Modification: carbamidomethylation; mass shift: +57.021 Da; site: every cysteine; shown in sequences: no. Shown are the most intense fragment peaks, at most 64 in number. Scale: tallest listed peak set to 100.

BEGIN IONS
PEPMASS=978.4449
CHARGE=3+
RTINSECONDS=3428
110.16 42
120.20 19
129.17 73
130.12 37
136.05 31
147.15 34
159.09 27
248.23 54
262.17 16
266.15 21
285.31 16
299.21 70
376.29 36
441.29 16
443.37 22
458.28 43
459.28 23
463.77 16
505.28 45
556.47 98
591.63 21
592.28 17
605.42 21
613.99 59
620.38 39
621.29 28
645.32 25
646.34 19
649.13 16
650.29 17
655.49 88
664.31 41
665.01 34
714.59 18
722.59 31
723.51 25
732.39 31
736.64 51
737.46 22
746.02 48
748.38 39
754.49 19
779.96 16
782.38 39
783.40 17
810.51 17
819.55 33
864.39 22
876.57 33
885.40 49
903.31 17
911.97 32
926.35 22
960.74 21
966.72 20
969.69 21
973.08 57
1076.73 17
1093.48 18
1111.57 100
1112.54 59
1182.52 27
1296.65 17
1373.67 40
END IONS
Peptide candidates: {"KGGSEWHGSWNTYFNAPEHKDEGATK": 0.99}
Modified residues: none; Molecular formula: C130H181N37O42; Monoisotopic mass: 2932.3165 Da; Precursor error: -1.2 ppm; Backbone bonds with an ion: 17 of 25; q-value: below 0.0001; Residues whose order the peaks leave open: K1-W6, G8-S9, W10-N11, G23-A24
Peak annotations: 110.16 is Imm-H; 120.20 is Imm-F; 129.17 is y1-H2O+; 136.05 is Imm-Y; 147.15 is y1+; 159.09 is Imm-W; 248.23 is y2+; 376.29 is y4+; 441.29 is b5-H2O+; 443.37 is y8++; 463.77 is b9++; 505.28 is y5+; 556.47 is y10++; 592.28 is y11++; 613.99 is b11++; 620.38 is y6+; 645.32 is b6+; 649.13 is y12++; 664.31 is b12++; 722.59 is y13++; 746.02 is b13++; 748.38 is y7+; 782.38 is b7+; 783.40 is b7+ isotope; 810.51 is b14-H2O++ or b21+++; 819.55 is b14++; 876.57 is b15++; 885.40 is y8+; 926.35 is b9+; 960.74 is b17++; 1076.73 is y19++; 1093.48 is b19++ or y10-H2O+; 1111.57 is y10+; 1182.52 is y11+; 1296.65 is y12+

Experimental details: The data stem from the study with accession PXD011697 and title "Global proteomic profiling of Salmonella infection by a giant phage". Experimental condition: organism: Salmonella enterica serovar Typhimurium; material: cells; medium: M9CA medium with glucose. The proteins underwent trypsin digestion. For these measurements the instrument was Orbitrap Fusion Lumos. Fragment tolerance: 0.5 m/z.